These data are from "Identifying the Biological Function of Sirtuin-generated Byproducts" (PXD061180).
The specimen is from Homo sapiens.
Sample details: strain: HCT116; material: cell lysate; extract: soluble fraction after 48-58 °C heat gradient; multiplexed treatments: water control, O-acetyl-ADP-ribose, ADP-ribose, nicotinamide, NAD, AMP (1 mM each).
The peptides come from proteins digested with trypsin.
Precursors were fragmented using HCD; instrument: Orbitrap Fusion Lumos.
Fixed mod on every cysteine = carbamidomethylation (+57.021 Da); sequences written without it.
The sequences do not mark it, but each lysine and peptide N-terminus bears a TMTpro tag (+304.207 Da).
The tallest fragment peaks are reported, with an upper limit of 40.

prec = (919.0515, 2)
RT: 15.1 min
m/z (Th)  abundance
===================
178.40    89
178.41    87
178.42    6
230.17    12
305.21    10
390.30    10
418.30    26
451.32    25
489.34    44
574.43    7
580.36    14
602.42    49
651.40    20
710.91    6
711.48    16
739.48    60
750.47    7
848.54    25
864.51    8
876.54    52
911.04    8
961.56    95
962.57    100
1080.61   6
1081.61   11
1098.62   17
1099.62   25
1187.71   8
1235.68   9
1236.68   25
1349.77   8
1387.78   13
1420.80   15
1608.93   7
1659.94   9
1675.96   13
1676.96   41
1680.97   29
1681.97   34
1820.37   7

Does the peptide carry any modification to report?
Modifications to report: none.

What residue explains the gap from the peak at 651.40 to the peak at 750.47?
Gap of 99.07 observed, consistent with residue mass 99.07 for valine (V).

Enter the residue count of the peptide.
Its length is 11 residues.

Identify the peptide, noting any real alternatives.
IAIHHPNVAEK 99%

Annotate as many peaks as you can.
  305.21 intact tag
  390.30 a1
  418.30 b1
  451.32 y1
  489.34 b2
  574.43 a3
  580.36 y2
  602.42 b3
  651.40 y3
  711.48 a4
  739.48 b4
  750.47 y4
  848.54 a5
  864.51 y5
  876.54 b5
  961.56 y6
  962.57 y6 iso1
  1080.61 y7-H2O
  1098.62 y7
  1235.68 y8

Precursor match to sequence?
Referenced to the computed m/z of 919.0506, the error is +1.0 ppm.

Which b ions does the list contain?
b1, b2, b3, b4 and b5.